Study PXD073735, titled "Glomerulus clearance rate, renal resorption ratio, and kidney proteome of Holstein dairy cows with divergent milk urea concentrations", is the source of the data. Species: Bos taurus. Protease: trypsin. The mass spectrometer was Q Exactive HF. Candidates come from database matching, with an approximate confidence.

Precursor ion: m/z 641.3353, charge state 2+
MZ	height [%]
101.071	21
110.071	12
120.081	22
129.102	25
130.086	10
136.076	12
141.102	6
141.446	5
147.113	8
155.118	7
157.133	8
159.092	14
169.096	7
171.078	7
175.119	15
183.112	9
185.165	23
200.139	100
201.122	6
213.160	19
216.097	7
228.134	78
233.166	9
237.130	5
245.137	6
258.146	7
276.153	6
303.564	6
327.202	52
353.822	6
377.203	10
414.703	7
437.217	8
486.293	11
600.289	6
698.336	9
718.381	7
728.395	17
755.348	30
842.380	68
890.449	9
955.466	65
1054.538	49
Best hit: NIVLSGGSTMFR (prob. 99%)
Precursor mass error: +1.0 ppm
Bond coverage: 7 of 11
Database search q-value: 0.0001
Protein match: Actin-related protein 3 (ACTR3, P61157)
Position in protein: 318-329
Taxon: Bos taurus
Precursor neutral mass: 1280.656 Da
Peaks accounted for: 120.081 F immonium; 175.119 y1; 183.112 int. LS-H2O; 185.165 int. IV-CO; 200.139 a2; 201.122 int. LS; 213.160 int. IV; 228.134 b2; 258.146 int. LSG; 327.202 b3; 698.336 y6; 728.395 b8; 755.348 y7; 842.380 y8; 955.466 y9; 1054.538 y10